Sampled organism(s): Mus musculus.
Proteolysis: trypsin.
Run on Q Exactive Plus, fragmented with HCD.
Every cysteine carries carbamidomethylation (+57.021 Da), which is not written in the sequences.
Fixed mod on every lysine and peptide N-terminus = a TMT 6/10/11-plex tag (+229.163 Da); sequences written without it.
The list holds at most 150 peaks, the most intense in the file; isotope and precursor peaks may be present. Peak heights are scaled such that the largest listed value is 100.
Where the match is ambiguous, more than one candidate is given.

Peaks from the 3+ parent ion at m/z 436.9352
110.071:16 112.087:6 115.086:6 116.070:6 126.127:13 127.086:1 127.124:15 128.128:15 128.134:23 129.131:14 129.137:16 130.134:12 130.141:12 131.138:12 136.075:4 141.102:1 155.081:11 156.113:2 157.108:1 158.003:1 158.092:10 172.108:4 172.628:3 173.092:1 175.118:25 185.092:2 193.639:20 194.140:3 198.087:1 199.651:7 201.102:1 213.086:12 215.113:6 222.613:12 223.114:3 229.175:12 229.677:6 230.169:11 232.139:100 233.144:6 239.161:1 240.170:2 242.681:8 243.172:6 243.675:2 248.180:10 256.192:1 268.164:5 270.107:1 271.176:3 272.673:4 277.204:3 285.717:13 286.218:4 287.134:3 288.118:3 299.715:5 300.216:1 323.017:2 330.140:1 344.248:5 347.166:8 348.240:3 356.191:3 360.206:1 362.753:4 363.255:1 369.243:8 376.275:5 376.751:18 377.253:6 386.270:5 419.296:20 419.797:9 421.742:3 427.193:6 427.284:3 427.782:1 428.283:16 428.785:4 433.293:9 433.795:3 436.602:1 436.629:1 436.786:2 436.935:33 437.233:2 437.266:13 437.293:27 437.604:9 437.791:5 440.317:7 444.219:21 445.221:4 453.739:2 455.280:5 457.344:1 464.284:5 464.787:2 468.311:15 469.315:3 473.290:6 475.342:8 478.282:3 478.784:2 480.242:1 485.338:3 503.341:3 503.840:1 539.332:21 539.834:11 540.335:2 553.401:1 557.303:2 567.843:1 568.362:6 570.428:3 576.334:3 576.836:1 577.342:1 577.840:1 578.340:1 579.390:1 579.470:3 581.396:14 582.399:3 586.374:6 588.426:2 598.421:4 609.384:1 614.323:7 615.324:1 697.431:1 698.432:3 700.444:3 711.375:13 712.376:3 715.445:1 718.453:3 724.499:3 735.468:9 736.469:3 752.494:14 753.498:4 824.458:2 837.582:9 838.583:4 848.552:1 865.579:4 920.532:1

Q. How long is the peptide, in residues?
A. 10 residues long.

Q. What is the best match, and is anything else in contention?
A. RVIPGLPDGR
Match confidence: confident, 99%

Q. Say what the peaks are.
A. 112.087 R-NH3 immonium, 126.127 reporter ion, 127.086 internal-PG-CO, 127.124 reporter ion, 128.128 reporter ion, 128.134 reporter ion, 129.131 reporter ion, 129.137 reporter ion, 130.134 reporter ion, 130.141 reporter ion, 131.138 reporter ion, 155.081 internal-PG, 157.108 y1-H2O, 158.092 y1-NH3, 175.118 y1, 185.092 internal-PD-CO, 193.639 b1++, 194.140 b1++ M+1, 213.086 internal-PD, 215.113 y2-NH3, 222.613 y4++, 223.114 y4++ M+1, 230.169 cleaved tag, 232.139 y2, 233.144 y2 M+1, 243.172 b2++, 243.675 b2++ M+1, 268.164 internal-IPG, 270.107 internal-PDG, 299.715 b3++, 300.216 b3++ M+1, 330.140 y3-NH3, 347.166 y3, 348.240 b4++, 356.191 y7++, 376.751 b5++, 377.253 b5++ M+1, 386.270 b1, 427.193 y4-NH3, 433.293 b6++, 433.795 b6++ M+1, 436.935 precursor+++, 437.266 precursor+++ M+1, 437.604 precursor+++ M+2, 444.219 y4, 445.221 y4 M+1, 457.344 a2, 468.311 b2-NH3, 469.315 b2-NH3 M+1, 480.242 internal-PGLPD, 485.338 b2, 539.332 b8++, 539.834 b8++ M+1, 540.335 b8++ M+2, 557.303 y5, 567.843 b9++, 570.428 a3, 581.396 b3-NH3, 582.399 b3-NH3 M+1, 598.421 b3, 614.323 y6, 615.324 y6 M+1, 711.375 y7, 712.376 y7 M+1, 724.499 a5, 735.468 b5-NH3, 736.469 b5-NH3 M+1, 752.494 b5, 753.498 b5 M+1, 824.458 y8, 837.582 a6, 838.583 a6 M+1, 848.552 b6-NH3, 865.579 b6

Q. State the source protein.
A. Multifunctional protein CAD (Cad, B2RQC6), residues 1839 to 1848.

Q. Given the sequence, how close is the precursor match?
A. The error is -3.0 ppm, given a calculated m/z of 436.9365.

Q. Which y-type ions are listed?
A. y1, y2, y3, y4, y5, y6, y7 and y8.